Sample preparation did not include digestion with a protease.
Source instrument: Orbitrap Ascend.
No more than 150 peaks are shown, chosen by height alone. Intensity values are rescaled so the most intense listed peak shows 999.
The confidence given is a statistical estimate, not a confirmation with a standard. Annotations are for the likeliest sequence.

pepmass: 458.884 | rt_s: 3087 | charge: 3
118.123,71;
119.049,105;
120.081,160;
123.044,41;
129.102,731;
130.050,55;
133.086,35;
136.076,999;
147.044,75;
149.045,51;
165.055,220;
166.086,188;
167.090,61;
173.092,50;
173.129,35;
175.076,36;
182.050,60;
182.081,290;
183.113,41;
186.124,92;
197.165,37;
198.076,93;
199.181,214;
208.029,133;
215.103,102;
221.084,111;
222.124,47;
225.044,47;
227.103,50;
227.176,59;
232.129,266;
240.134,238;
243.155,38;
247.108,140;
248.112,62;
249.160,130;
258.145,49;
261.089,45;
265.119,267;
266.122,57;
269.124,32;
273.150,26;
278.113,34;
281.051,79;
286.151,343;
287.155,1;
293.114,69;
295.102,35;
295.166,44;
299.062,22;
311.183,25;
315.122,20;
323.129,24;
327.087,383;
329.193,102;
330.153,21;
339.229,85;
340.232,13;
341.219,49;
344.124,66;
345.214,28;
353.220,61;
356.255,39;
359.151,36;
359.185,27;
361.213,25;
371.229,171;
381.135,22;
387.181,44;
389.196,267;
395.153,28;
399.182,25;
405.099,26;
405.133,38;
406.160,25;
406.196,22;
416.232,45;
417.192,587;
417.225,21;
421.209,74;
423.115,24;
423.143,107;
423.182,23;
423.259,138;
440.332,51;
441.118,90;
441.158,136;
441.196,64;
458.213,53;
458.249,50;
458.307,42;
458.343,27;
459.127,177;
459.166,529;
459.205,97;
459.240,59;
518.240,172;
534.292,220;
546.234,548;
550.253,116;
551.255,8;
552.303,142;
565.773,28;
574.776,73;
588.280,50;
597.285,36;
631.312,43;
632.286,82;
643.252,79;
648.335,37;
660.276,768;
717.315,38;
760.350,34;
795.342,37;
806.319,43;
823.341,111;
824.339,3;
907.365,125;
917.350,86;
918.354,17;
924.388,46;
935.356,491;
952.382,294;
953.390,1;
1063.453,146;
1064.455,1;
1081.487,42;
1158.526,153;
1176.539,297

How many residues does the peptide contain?
Number of residues: 10.

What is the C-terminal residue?
Tyrosine, Y.

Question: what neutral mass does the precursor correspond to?
Evaluating 3 × (m/z − 1.00728) gives 1373.630 Da.

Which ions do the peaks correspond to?
182.081 is y1, 295.166 is y2, 423.259 is y3, 552.303 is y4, 286.151 is b2, 417.192 is b3, 546.234 is b4, 660.276 is b5, 823.341 is b6, 952.382 is b7, 597.285 is b9++, 534.292 is y4-H2O, 269.124 is b2-NH3, 399.182 is b3-H2O, 643.252 is b5-NH3, 806.319 is b6-NH3, 935.356 is b7-NH3, 1063.453 is b8-NH3, 1176.539 is b9-NH3, 588.280 is b9-H2O++, 389.196 is a3, 518.240 is a4, 632.286 is a5, 795.342 is a6, 924.388 is a7, 240.134 is int(EK-H2O), 258.145 is int(EK), 261.089 is int(EM), 265.119 is int(YE-CO), 278.113 is int(NY), 293.114 is int(YE), 353.220 is int(EKI-H2O), 371.229 is int(EKI), 421.209 is int(YEK), 136.076 is Imm-Y, 266.122 is int(YE-CO) isotope, 287.155 is b2 isotope, 824.339 is b6 isotope, 953.390 is b7 isotope, 1064.455 is b8-NH3 isotope

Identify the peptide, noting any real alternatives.
REMENYEKIY (firm)